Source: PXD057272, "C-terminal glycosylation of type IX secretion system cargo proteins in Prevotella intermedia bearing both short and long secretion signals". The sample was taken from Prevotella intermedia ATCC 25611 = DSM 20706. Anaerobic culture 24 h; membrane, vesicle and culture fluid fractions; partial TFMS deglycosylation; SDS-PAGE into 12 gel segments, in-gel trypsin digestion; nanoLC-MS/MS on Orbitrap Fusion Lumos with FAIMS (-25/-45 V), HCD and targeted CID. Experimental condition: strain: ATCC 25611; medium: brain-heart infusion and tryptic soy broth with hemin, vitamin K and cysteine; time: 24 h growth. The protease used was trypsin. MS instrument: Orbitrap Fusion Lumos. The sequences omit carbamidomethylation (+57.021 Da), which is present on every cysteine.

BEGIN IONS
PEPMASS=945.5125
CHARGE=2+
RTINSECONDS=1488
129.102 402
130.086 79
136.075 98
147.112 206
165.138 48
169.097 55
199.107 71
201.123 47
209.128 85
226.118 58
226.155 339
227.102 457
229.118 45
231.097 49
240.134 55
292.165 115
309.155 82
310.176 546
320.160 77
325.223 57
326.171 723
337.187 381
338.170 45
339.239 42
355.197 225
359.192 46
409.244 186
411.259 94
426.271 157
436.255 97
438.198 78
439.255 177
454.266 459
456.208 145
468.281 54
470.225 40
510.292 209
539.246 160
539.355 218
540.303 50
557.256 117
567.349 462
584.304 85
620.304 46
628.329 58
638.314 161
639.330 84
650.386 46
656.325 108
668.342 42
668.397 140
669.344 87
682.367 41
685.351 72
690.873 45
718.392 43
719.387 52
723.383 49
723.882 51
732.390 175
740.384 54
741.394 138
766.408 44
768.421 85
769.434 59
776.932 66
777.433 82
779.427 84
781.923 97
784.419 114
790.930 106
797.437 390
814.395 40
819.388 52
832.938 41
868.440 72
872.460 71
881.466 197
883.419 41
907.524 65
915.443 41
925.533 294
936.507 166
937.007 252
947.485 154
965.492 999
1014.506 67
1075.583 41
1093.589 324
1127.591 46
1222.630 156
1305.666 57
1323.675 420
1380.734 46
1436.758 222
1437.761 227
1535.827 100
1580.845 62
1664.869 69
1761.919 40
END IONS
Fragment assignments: 129.102 (y1-H2O), 130.086 (y1-NH3), 136.075 (Y immonium), 147.112 (y1), 169.097 (int. PA), 199.107 (int. PE-CO), 201.123 (int. TV), 209.128 (b2-NH3), 226.118 (int. PAG), 226.155 (b2), 227.102 (int. PE), 229.118 (int. EV), 231.097 (int. TE), 292.165 (y2-H2O), 310.176 (y2), 326.171 (int. PEV), 337.187 (b3-H2O), 338.170 (b3-NH3), 355.197 (b3), 359.192 (int. TEK), 409.244 (y3), 426.271 (a4), 436.255 (b4-H2O), 439.255 (int. PEVI), 454.266 (b4), 456.208 (int. PAGTE), 510.292 (y4), 539.355 (a5), 540.303 (int. PEVIT), 557.256 (int. PAGTET), 567.349 (b5), 639.330 (y5), 650.386 (b6-H2O), 668.397 (b6), 669.344 (int. PEVITE), 690.873 (b13^2), 732.390 (b14-H2O^2), 740.384 (y6), 741.394 (b14^2), 768.421 (y14^2), 779.427 (b7-H2O), 781.923 (b15-H2O^2), 790.930 (b15^2), 797.437 (b7), 832.938 (y15^2), 868.440 (y8), 872.460 (b16^2), 881.466 (y16^2), 907.524 (b8-H2O), 925.533 (b8), 936.507 (prec-H2O^2), 937.007 (prec-NH3^2), 947.485 (y9-H2O), 965.492 (y9), 1075.583 (y10-H2O), 1093.589 (y10), 1222.630 (y11), 1305.666 (y12-H2O), 1323.675 (y12), 1380.734 (b13), 1436.758 (y13), 1437.761 (y13 M+1), 1535.827 (y14), 1580.845 (b15), 1664.869 (y15), 1761.919 (y16)
Proposed peptides:
  KPEVITEKPAGTETVYK, probability 99%
Modifications: none | Elemental formula: C85H140N20O28 | Calculated monoisotopic mass: 1889.0146 Da | Explained intensity: 84% | Bonds covered: 15 of 16 | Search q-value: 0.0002